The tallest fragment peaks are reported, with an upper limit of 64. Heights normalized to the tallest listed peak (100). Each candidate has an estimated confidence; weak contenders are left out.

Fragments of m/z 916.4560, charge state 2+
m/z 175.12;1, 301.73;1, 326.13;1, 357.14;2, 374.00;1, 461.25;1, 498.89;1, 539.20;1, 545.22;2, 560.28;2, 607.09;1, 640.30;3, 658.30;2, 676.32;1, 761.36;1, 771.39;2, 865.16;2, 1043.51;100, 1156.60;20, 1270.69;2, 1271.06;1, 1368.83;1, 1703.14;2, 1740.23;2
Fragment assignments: 175.12 (y1); 560.28 (y4); 1043.51 (y9); 1156.60 (y10); 676.32 (b7); 357.14 (b4-H2O); 545.22 (b6-H2O); 658.30 (b7-H2O); 771.39 (b8-H2O)
First choice: SSAESTLLPSVAEQQER (very likely)
Mods: none | Precursor error: +0.8 ppm | Share of listed intensity explained: 85% | Cleavages seen: 4 of 16 | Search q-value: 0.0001 | Source protein: Transcription termination factor 3, mitochondrial (Mterf3, Q8R3J4) | Taxon: Mus musculus

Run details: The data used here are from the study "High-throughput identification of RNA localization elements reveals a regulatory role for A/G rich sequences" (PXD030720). Taxon: Mus musculus. Sample conditions: material: RNA pull-down eluate from differentiated neuronal cell lysate; extract: desthiobiotinylated RNA affinity purification. The sample was digested using trypsin. Analysis was carried out on Q Exactive HF. Charge deconvolution was applied to those fragments whose charge was readable.